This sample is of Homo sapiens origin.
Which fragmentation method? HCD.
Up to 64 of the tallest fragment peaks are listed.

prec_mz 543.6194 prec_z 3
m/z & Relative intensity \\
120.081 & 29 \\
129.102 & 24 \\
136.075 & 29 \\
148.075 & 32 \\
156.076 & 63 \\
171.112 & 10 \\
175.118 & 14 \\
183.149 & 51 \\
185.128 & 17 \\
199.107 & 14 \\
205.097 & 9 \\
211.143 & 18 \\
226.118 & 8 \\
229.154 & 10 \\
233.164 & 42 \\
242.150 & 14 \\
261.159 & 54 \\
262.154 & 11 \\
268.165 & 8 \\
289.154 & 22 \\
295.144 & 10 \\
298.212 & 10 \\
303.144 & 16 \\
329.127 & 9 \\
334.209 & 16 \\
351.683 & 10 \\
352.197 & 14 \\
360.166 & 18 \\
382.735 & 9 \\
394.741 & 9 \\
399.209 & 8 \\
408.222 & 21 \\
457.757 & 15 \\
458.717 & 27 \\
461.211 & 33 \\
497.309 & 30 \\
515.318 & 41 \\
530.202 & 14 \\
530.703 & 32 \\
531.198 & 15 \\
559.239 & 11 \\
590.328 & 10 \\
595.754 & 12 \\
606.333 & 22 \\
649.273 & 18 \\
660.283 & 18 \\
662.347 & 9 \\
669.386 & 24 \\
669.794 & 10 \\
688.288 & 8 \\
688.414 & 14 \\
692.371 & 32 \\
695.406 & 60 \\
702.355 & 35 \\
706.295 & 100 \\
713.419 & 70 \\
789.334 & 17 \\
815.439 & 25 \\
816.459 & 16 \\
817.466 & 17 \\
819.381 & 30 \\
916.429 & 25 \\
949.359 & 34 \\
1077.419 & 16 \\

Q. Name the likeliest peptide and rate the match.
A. KLTATPTPLGGMTGFH [99%]

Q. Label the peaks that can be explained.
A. immonium F at 120.081 | y1 at 156.076 | int PLG at 268.165 | y2 at 303.144 | y3 at 360.166 | y9^2 at 458.717 | y4 at 461.211 | b5-H2O at 497.309 | b5 at 515.318 | y6 at 649.273 | y7-H2O at 688.288 | b7-H2O at 695.406 | y7 at 706.295 | b7 at 713.419 | y8 at 819.381 | y9 at 916.429

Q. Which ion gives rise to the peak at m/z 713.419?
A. m/z 713.419, ion b7, the first 7 residues (KLTATPT), charge 1+.

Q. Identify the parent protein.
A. Splicing factor 3B subunit 1 (SF3B1, O75533), residues 430 to 445.

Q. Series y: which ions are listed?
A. y1, y2, y3, y4, y6, y7, y8 and y9.

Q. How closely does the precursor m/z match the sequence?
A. The m/z calculates to 543.6203, so the error is -1.7 ppm.